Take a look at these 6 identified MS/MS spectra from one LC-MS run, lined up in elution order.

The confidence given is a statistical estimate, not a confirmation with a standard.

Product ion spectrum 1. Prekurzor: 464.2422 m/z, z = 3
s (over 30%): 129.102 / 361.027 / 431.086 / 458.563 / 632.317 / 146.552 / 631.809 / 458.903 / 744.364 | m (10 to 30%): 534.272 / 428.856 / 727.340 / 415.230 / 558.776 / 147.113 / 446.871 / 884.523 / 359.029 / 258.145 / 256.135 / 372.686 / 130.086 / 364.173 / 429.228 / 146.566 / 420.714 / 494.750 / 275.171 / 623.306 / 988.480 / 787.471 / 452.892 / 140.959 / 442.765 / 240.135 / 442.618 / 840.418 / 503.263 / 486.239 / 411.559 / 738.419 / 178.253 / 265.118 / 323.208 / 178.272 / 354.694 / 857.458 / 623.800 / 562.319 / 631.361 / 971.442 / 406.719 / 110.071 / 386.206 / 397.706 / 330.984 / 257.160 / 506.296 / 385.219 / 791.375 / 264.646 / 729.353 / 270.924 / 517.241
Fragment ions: 147.113 -> y1, 275.171 -> y2, 534.272 -> y4, 631.809 -> y10(2+), 257.160 -> b2, 264.646 -> b4(2+), 744.364 -> b6, 372.686 -> b6(2+), 857.458 -> b7, 429.228 -> b7(2+), 988.480 -> b8, 494.750 -> b8(2+), 558.776 -> b9(2+), 129.102 -> y1-H2O, 130.086 -> y1-NH3, 258.145 -> y2-NH3, 385.219 -> y3-H2O, 386.206 -> y3-NH3, 517.241 -> y4-NH3, 623.306 -> y10-NH3(2+), 240.135 -> b2-NH3, 256.135 -> b4-NH3(2+), 727.340 -> b6-NH3, 364.173 -> b6-NH3(2+), 840.418 -> b7-NH3, 420.714 -> b7-NH3(2+), 486.239 -> b8-NH3(2+), 458.563 -> parent-NH3(3+)
First choice: KQRDSEIMQQK
Chance of being right: 99%
Share of listed intensity explained: 48% | Backbone bonds with an ion: 8 of 10 | From protein: Small EDRK-rich factor 2 (SERF2, P84101)

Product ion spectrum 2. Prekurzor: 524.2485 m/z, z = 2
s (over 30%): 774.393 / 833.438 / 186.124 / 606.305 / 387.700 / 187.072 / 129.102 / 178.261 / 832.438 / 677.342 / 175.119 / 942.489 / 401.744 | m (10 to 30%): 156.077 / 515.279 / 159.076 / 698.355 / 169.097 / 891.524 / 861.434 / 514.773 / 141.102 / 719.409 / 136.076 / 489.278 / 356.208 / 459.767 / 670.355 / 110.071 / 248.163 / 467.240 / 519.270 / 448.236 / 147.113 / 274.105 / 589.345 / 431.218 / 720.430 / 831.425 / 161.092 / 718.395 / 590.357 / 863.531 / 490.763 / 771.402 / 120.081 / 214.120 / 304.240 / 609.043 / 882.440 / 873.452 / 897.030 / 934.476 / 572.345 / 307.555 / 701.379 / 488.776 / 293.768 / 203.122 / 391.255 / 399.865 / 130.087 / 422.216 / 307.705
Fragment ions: 175.119 -> y1, 448.236 -> y4, 519.270 -> y5, 606.305 -> y6, 677.342 -> y7, 774.393 -> y8, 387.700 -> y8(2+), 861.434 -> y9, 431.218 -> y9(2+), 187.072 -> b2, 274.105 -> b3, 422.216 -> y9-H2O(2+), 159.076 -> a2
First choice: DASPASAGICR
Chance of being right: 99%
Share of listed intensity explained: 31% | Backbone bonds with an ion: 7 of 10 | From protein: Nuclear pore complex protein Nup85 (NUP85, Q9BW27)

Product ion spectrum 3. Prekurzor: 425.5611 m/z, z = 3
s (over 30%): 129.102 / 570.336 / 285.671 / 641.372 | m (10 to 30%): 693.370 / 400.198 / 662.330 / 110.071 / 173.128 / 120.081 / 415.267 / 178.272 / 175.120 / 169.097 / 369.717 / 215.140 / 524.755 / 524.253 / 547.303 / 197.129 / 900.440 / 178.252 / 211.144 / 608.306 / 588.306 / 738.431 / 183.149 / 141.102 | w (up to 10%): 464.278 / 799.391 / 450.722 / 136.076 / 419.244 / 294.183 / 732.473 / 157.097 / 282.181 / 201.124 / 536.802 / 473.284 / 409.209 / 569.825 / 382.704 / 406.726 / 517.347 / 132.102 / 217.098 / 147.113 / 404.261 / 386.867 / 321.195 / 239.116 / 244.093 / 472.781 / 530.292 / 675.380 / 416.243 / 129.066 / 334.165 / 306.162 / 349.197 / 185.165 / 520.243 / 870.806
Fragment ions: 175.120 -> y1, 306.162 -> y2, 419.244 -> y3, 547.303 -> y4, 662.330 -> y5, 799.391 -> y6, 400.198 -> y6(2+), 900.440 -> y7, 450.722 -> y7(2+), 524.253 -> y8(2+), 588.306 -> y9(2+), 211.144 -> b2-NH3, 110.071 -> Imm-H, 120.081 -> Imm-F, 524.755 -> y8(2+) isotope
First choice: VKFTHDQIMR
Chance of being right: 99%
Share of listed intensity explained: 27% | Backbone bonds with an ion: 9 of 9

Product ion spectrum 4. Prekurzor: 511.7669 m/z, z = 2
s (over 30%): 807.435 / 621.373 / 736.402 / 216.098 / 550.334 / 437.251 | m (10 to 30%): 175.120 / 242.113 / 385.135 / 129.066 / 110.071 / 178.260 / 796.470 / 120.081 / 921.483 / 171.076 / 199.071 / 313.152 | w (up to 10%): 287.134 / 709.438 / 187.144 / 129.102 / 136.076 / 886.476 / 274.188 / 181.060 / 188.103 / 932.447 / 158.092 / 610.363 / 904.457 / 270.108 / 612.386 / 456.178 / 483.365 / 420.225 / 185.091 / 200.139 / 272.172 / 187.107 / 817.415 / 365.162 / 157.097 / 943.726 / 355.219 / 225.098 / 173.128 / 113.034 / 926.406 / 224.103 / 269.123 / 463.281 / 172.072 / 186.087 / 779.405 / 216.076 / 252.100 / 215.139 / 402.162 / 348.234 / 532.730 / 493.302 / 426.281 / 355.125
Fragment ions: 175.120 -> y1, 274.188 -> y2, 437.251 -> y3, 550.334 -> y4, 621.373 -> y5, 736.402 -> y6, 807.435 -> y7, 921.483 -> y8, 216.098 -> b2, 287.134 -> b3, 402.162 -> b4, 158.092 -> y1-NH3, 420.225 -> y3-NH3, 904.457 -> y8-NH3, 199.071 -> b2-NH3, 269.123 -> b3-H2O, 270.108 -> b3-NH3, 385.135 -> b4-NH3, 456.178 -> b5-NH3, 188.103 -> a2, 186.087 -> internal-NA, 136.076 -> Imm-Y
First choice: TNADALYVR
Chance of being right: 99%
Share of listed intensity explained: 63% | Backbone bonds with an ion: 8 of 8 | From protein: DnaJ homolog subfamily C member 7 (DNAJC7, Q99615)

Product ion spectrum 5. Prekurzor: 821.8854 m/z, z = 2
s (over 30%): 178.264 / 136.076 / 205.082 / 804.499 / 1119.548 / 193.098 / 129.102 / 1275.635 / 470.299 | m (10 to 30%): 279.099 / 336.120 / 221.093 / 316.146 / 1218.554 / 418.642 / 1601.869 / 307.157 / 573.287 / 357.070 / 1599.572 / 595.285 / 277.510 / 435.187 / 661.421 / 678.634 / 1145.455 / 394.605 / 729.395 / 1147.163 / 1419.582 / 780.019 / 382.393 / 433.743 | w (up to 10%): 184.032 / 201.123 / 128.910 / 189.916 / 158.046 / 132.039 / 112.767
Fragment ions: 205.082 -> y2, 470.299 -> b4, 729.395 -> b6, 1119.548 -> b10, 1275.635 -> b12, 201.123 -> a2, 336.120 -> internal-GYD, 435.187 -> internal-VGYD, 136.076 -> Imm-Y
First choice: VEKIMQSSSEVGYDA
Chance of being right: 90%
Share of listed intensity explained: 33% | Backbone bonds with an ion: 5 of 14 | From protein: 60 kDa heat shock protein, mitochondrial (HSPD1, P10809)

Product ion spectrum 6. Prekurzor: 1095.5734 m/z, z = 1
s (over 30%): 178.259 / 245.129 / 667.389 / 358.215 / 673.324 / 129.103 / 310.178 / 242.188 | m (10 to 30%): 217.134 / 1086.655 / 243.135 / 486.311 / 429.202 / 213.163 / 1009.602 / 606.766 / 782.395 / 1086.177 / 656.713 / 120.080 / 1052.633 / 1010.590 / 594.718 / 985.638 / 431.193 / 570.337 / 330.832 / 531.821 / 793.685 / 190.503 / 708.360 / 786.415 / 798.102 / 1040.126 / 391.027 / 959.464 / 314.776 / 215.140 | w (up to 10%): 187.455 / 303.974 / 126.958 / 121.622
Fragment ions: 310.178 -> y2, 570.337 -> y4, 667.389 -> y5, 782.395 -> y6, 243.135 -> b2, 429.202 -> b4, 673.324 -> b6, 786.415 -> b7, 215.140 -> a2, 358.215 -> internal-PFL, 431.193 -> internal-ADPF, 486.311 -> internal-PFLK, 120.080 -> Imm-F
First choice: LEADPFLKY
Chance of being right: 99%
Share of listed intensity explained: 34% | Backbone bonds with an ion: 6 of 8 | From protein: Cyclin-A1 (CCNA1, P78396)

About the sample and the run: This one is from Homo sapiens. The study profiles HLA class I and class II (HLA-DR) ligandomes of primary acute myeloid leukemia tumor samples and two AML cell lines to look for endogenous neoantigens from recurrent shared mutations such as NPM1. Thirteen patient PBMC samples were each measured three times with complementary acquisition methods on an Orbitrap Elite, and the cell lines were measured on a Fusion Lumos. Conditions of this sample: clinical group: acute myeloid leukemia; extract: HLA-bound peptides (immunoprecipitation). Protease treatment was omitted before the peptides were measured. Peptide fragmentation: HCD.